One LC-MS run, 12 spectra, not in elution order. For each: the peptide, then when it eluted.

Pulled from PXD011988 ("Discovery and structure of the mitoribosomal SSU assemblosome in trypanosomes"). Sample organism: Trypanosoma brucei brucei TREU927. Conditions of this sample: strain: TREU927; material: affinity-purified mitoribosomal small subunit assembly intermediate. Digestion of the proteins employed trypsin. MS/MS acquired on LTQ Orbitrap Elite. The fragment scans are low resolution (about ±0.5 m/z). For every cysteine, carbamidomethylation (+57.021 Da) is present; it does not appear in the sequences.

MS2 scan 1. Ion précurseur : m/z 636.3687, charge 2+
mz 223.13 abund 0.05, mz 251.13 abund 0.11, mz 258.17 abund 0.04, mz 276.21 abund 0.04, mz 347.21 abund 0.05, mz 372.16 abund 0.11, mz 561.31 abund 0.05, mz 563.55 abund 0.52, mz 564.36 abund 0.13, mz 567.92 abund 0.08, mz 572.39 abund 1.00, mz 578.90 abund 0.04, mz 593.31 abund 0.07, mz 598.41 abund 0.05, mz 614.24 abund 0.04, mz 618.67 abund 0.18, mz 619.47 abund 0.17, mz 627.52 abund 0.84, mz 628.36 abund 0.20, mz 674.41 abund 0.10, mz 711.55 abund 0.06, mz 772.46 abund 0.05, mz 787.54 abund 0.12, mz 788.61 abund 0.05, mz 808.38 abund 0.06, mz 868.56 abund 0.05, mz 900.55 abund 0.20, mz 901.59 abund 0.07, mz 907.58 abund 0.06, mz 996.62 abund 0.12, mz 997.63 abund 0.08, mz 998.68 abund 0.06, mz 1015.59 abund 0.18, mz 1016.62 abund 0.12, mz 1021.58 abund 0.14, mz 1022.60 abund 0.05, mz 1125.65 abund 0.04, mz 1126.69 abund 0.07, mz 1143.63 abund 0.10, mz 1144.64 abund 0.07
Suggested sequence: KQDILLREEK
Certainty: almost certain
Labelled peaks:
y(9)++: 572.39
precursor-H2O++: 627.52
b(9)++ or y(9)-H2O++: 563.55
y(7): 900.55
y(8): 1015.59
y(8) isotope: 1016.62
y(6): 787.54
b(8): 996.62
b(3): 372.16
y(9): 1143.63
y(5): 674.41
y(9) isotope: 1144.64
y(7) isotope: 901.59
y(9)-NH3: 1126.69
b(6): 711.55
y(6) isotope: 788.61
y(4): 561.31
b(5): 598.41
y(2): 276.21
y(2)-H2O: 258.17
RT (min): 5.6

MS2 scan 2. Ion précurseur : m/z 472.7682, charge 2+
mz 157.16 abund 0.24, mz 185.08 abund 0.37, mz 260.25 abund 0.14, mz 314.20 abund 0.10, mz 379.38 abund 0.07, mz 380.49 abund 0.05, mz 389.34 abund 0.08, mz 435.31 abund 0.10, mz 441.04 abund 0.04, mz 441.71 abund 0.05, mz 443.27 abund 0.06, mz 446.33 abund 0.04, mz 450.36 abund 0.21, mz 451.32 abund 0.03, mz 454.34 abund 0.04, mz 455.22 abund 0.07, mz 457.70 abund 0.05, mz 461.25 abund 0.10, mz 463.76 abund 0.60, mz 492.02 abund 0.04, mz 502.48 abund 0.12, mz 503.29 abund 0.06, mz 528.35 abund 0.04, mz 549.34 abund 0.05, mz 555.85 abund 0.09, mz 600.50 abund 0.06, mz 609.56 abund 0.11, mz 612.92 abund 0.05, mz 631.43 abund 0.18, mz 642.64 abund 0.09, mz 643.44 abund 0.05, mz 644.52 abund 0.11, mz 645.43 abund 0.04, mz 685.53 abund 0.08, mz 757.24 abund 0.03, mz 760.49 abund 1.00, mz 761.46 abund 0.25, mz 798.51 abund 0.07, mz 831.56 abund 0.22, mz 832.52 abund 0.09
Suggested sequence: LAEELELK
Certainty: almost certain
Labelled peaks:
y(6): 760.49
precursor-H2O++: 463.76
b(2): 185.08
y(6) isotope: 761.46
a(2): 157.16
y(7): 831.56
y(5): 631.43
y(2): 260.25
y(4): 502.48
b(3): 314.20
y(7) isotope: 832.52
y(3): 389.34
b(6): 685.53
b(7): 798.51
b(4): 443.27
a(5): 528.35
RT (min): 23.8

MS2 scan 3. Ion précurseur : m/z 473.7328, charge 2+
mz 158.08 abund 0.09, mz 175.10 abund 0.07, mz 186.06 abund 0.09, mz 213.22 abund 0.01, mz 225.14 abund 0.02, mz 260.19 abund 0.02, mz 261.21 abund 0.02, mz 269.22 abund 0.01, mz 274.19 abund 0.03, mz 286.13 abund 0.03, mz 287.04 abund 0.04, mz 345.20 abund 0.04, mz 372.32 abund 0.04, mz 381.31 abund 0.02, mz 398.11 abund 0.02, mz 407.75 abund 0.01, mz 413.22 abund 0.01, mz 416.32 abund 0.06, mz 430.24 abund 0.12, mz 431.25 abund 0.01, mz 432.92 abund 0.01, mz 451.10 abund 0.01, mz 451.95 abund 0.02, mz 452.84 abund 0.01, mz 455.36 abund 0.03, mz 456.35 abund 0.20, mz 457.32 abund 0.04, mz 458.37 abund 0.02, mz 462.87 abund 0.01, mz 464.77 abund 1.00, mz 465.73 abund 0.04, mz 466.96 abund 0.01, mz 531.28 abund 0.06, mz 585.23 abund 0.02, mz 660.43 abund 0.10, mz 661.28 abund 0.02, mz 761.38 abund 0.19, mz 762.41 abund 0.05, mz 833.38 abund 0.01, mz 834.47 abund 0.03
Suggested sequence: NATEDAAVR
Certainty: almost certain
Labelled peaks:
precursor-H2O++: 464.77
y(7): 761.38
y(6): 660.43
a(2) or y(1)-NH3: 158.08
b(2): 186.06
y(1): 175.10
y(7) isotope: 762.41
y(7)-H2O++: 372.32
b(3): 287.04
y(3): 345.20
y(2): 274.19
b(6)-NH3: 585.23
y(6) isotope: 661.28
RT (min): 0.6

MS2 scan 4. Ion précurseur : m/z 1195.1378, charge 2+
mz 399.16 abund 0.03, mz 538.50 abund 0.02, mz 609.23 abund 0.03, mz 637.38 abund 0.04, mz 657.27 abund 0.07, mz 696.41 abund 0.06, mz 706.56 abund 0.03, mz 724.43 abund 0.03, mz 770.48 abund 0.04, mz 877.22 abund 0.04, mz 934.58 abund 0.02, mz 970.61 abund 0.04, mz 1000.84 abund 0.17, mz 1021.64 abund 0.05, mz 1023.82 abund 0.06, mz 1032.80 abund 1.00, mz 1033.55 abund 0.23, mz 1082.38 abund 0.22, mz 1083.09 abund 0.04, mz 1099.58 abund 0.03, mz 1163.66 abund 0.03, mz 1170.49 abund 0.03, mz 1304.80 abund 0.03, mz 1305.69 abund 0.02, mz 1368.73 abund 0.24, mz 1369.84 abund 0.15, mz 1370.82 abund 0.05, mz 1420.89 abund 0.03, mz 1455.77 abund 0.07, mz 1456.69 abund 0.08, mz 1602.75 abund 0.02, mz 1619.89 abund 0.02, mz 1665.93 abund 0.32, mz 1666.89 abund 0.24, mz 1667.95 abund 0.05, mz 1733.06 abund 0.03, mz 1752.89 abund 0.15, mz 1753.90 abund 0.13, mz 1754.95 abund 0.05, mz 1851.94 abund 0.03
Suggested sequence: LLVPDVSPLSPTAESLLSM(ox)FEK
Certainty: highly likely
Labelled peaks:
y(19)++: 1032.80
y(15): 1665.93
y(15) isotope: 1666.89
y(12): 1368.73
y(20)++: 1082.38
y(16): 1752.89
y(12) isotope: 1369.84
y(16) isotope: 1753.90
y(13) isotope: 1456.69
y(13): 1455.77
y(5): 657.27
a(7): 696.41
b(10): 1021.64
y(6): 770.48
b(6): 637.38
y(16)++: 877.22
y(8): 970.61
y(9): 1099.58
y(10): 1170.49
y(17): 1851.94
b(7): 724.43
b(17): 1733.06
b(7)-H2O: 706.56
b(16): 1619.89
b(5): 538.50
b(9): 934.58
RT (min): 86.8

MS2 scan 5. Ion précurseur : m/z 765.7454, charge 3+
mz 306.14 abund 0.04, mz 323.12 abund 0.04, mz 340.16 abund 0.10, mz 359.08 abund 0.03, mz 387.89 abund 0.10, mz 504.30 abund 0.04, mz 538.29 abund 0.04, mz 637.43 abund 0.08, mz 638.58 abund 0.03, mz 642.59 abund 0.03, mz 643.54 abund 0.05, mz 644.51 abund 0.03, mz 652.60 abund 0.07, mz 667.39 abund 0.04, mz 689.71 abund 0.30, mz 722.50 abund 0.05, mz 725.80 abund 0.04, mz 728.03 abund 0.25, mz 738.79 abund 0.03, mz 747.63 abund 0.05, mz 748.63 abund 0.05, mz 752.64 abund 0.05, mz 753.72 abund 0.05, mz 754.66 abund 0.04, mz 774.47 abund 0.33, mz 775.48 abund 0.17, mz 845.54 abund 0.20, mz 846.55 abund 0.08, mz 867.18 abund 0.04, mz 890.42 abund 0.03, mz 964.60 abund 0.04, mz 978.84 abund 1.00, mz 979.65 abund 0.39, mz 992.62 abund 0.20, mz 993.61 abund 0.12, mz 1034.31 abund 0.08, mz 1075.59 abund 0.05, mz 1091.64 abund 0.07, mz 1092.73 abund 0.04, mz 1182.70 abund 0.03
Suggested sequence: NPQPTVYKFEVFAPNFVVAK
Certainty: almost certain
Labelled peaks:
y(17)++: 978.84
y(7): 774.47
y(19)+++: 728.03
y(8): 845.54
y(9): 992.62
y(7) isotope: 775.48
y(9) isotope: 993.61
b(3): 340.16
y(7)++: 387.89
y(8) isotope: 846.55
y(18)-NH3++: 1034.31
b(6): 637.43
y(10): 1091.64
b(11)-H2O++: 643.54
b(9): 1075.59
y(13)++: 748.63
b(3)-NH3: 323.12
y(10) isotope: 1092.73
b(5): 538.29
b(15)++: 867.18
b(6) isotope: 638.58
RT (min): 58.1

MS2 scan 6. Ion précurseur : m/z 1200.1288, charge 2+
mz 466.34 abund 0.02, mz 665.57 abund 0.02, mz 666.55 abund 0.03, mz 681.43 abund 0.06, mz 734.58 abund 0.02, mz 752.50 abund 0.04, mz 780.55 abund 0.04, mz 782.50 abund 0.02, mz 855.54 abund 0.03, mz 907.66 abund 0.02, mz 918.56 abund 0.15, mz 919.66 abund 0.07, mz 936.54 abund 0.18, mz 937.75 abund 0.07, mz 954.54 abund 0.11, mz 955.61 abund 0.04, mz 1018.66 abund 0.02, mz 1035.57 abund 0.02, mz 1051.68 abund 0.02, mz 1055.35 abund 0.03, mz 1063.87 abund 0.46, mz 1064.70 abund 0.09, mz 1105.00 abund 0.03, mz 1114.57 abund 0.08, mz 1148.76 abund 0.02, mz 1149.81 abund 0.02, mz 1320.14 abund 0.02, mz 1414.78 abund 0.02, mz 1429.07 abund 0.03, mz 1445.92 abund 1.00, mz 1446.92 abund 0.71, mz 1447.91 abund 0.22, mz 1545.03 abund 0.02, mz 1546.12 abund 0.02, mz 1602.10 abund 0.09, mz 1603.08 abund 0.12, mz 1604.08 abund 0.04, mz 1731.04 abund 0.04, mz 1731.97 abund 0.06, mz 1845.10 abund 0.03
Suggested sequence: ATTPGQLEGVPAELQQLAEAFTK
Certainty: almost certain
Labelled peaks:
y(13): 1445.92
y(13) isotope: 1446.92
y(20)++: 1063.87
b(10)-H2O: 936.54
b(16)-H2O: 1603.08
b(10): 954.54
y(15): 1602.10
b(10) isotope: 955.61
b(8)-H2O: 780.55
y(16): 1731.04
y(6): 666.55
b(9): 855.54
y(4): 466.34
y(14): 1545.03
y(14) isotope: 1546.12
y(10): 1148.76
y(8): 907.66
y(9): 1035.57
y(9)-NH3: 1018.66
b(11): 1051.68
RT (min): 90.3

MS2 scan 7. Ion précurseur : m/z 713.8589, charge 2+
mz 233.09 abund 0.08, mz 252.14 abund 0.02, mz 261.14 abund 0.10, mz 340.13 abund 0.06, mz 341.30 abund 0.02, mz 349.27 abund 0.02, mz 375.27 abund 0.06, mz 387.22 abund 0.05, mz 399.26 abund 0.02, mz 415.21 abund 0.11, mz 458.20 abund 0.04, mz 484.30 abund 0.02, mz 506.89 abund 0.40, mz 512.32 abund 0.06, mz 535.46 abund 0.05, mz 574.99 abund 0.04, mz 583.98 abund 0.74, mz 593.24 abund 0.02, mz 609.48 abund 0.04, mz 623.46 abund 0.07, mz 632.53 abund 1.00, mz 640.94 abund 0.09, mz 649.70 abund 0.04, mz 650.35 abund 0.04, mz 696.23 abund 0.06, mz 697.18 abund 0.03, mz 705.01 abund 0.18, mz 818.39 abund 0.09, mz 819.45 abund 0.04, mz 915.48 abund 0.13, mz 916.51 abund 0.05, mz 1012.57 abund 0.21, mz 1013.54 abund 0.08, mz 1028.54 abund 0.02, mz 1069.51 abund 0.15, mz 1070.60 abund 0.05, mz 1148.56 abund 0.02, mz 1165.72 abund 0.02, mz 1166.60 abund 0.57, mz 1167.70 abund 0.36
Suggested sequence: YPPGPPPPPGAHDK
Certainty: almost certain
Labelled peaks:
y(13)++: 632.53
y(12)++: 583.98
y(12): 1166.60
y(10)++: 506.89
y(12) isotope: 1167.70
y(10): 1012.57
precursor-H2O++: 705.01
y(11): 1069.51
y(9): 915.48
b(4): 415.21
b(2): 261.14
y(8): 818.39
b(13)++: 640.94
y(10) isotope: 1013.54
a(2): 233.09
y(13)-H2O++: 623.46
b(3)-H2O: 340.13
b(5): 512.32
y(9) isotope: 916.51
a(4): 387.22
y(11)++: 535.46
y(11) isotope: 1070.60
y(9)++: 458.20
b(6): 609.48
y(8) isotope: 819.45
b(11): 1028.54
b(12): 1165.72
a(5): 484.30
y(3): 399.26
RT (min): 10.2

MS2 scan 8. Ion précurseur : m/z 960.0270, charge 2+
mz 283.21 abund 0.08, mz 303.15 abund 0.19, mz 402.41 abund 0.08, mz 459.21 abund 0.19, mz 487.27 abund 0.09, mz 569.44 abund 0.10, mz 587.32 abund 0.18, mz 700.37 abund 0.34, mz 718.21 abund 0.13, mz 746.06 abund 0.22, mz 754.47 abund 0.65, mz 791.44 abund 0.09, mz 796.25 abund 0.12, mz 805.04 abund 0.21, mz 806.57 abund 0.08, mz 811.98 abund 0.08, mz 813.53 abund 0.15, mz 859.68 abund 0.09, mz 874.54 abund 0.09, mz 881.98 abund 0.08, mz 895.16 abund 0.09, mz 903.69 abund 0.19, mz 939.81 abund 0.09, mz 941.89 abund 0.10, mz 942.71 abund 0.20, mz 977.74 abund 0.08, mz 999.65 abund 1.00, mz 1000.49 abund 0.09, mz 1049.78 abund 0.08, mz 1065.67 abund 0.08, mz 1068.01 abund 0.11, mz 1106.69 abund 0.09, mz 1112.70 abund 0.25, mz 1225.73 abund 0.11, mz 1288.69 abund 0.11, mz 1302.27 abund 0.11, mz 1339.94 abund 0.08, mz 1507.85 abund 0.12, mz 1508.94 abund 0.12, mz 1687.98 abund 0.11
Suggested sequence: FYTPANLLGELLQGVAGR
Certainty: almost certain
Labelled peaks:
y(10): 999.65
y(15)++: 754.47
y(7): 700.37
y(11): 1112.70
y(16)++: 805.04
y(9): 942.71
y(3): 303.15
y(5): 459.21
y(6): 587.32
y(8): 813.53
y(15) isotope: 1508.94
y(15): 1507.85
y(12): 1225.73
b(16): 1687.98
y(10) isotope: 1000.49
b(10): 1106.69
a(2): 283.21
y(13): 1339.94
y(4): 402.41
RT (min): 97.2

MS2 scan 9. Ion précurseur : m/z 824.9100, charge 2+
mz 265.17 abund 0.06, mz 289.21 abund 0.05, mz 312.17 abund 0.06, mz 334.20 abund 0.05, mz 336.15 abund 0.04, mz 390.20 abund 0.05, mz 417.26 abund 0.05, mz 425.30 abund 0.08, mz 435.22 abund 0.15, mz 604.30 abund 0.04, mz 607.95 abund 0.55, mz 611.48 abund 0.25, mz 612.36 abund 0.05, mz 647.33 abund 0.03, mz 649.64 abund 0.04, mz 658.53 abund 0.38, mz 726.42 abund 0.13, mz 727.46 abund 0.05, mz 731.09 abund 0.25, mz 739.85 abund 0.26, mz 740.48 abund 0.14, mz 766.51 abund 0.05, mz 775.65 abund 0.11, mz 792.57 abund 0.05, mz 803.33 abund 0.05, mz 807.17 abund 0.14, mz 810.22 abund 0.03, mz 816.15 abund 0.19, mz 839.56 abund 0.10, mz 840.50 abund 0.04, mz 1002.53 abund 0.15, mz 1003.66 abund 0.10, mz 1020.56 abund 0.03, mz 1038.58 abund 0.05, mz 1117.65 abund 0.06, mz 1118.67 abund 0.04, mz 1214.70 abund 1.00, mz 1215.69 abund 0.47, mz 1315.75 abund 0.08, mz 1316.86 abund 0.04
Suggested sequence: VAYTPDYLDWLHR
Certainty: almost certain
Labelled peaks:
y(9): 1214.70
y(9)++: 607.95
y(9) isotope: 1215.69
y(10)++: 658.53
y(11)++: 739.85
y(4): 611.48
y(11)-H2O++: 731.09
precursor-H2O++: 816.15
b(4): 435.22
y(7): 1002.53
y(5): 726.42
y(12)++: 775.65
y(7) isotope: 1003.66
y(6): 839.56
y(3): 425.30
y(10): 1315.75
y(8): 1117.65
y(2): 312.17
y(4) isotope: 612.36
b(4)-H2O: 417.26
b(7)-H2O: 792.57
y(12)-H2O++: 766.51
y(5) isotope: 727.46
b(3): 334.20
b(9): 1038.58
y(10) isotope: 1316.86
y(8) isotope: 1118.67
y(6) isotope: 840.50
b(9)-H2O: 1020.56
b(6): 647.33
RT (min): 54.2

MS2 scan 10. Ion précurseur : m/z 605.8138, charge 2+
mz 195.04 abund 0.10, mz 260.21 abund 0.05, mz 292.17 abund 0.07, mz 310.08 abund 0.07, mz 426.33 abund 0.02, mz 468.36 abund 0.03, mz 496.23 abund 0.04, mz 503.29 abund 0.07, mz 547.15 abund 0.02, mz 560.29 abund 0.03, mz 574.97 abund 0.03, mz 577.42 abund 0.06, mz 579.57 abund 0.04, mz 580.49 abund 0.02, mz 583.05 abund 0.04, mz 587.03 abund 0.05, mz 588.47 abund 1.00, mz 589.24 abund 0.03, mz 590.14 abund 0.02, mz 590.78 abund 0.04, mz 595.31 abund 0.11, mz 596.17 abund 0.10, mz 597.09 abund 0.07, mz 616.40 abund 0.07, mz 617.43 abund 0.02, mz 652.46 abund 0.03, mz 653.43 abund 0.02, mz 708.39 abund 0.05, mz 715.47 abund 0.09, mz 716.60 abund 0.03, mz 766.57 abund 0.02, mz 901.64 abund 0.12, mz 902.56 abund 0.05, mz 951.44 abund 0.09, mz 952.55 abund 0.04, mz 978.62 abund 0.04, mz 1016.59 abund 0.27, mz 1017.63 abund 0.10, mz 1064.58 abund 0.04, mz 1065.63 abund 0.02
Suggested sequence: GHDWVINEIK
Certainty: almost certain
Labelled peaks:
y(8): 1016.59
y(7): 901.64
b(5): 595.31
y(8) isotope: 1017.63
b(2): 195.04
y(6): 715.47
b(8): 951.44
b(3): 310.08
y(5): 616.40
y(4): 503.29
b(3)-H2O: 292.17
b(6): 708.39
y(2): 260.21
y(7) isotope: 902.56
b(8) isotope: 952.55
b(9): 1064.58
b(4): 496.23
a(4): 468.36
y(6) isotope: 716.60
y(5) isotope: 617.43
b(9) isotope: 1065.63
RT (min): 26.5

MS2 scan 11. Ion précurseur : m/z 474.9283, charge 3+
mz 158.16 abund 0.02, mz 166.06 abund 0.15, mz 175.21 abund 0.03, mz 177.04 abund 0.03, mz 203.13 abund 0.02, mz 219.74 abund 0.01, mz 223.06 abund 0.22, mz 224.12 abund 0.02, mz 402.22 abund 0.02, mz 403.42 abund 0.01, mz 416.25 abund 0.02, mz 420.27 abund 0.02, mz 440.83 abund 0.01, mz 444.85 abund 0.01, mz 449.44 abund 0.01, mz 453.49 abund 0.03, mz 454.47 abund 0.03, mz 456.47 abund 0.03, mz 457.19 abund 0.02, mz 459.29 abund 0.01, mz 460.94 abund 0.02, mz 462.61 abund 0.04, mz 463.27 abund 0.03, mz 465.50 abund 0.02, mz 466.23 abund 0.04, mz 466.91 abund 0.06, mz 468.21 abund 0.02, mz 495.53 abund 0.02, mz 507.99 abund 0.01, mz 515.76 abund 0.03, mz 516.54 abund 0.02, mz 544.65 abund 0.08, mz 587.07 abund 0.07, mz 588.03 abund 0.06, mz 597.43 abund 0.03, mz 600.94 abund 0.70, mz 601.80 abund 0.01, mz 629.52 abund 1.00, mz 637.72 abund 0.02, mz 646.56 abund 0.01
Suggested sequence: MVLHHWLLGLGF
Certainty: almost certain
Labelled peaks:
b(11)++: 629.52
b(10)++: 600.94
y(2): 223.06
y(1): 166.06
b(4)-H2O: 463.27
b(8)++: 515.76
a(2): 203.13
RT (min): 65.7

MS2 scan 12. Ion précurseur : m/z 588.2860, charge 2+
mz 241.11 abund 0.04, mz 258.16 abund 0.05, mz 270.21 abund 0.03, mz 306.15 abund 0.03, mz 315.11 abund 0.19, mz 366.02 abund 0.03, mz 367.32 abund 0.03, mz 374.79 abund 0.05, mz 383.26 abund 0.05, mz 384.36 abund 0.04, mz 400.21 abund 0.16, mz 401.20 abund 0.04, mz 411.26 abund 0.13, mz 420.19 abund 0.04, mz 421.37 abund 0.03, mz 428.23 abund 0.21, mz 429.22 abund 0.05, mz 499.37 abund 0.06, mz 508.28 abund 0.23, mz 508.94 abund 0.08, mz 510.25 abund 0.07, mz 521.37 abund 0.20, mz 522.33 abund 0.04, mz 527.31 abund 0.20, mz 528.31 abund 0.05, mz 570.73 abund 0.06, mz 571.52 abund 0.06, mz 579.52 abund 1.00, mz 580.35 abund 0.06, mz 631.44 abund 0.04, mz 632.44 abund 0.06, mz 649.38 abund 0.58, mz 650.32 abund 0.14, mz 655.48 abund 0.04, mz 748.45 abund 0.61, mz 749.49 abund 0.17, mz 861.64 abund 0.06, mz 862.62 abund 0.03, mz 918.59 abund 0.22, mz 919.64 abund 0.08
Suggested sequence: CPGLVQTNMR
Certainty: almost certain
Labelled peaks:
precursor-H2O++: 579.52
y(6): 748.45
y(5): 649.38
y(9)++: 508.28
y(8): 918.59
b(4): 428.23
y(4): 521.37
b(5): 527.31
b(3): 315.11
y(6) isotope: 749.49
a(4): 400.21
y(5) isotope: 650.32
b(4)-NH3: 411.26
y(8) isotope: 919.64
y(7): 861.64
y(5)-NH3: 632.44
b(2): 258.16
b(4) isotope: 429.22
y(6)++: 374.79
b(5) isotope: 528.31
y(5)-H2O: 631.44
b(2)-NH3: 241.11
y(4) isotope: 522.33
y(3): 420.19
b(6): 655.48
y(7) isotope: 862.62
y(2): 306.15
RT (min): 16.3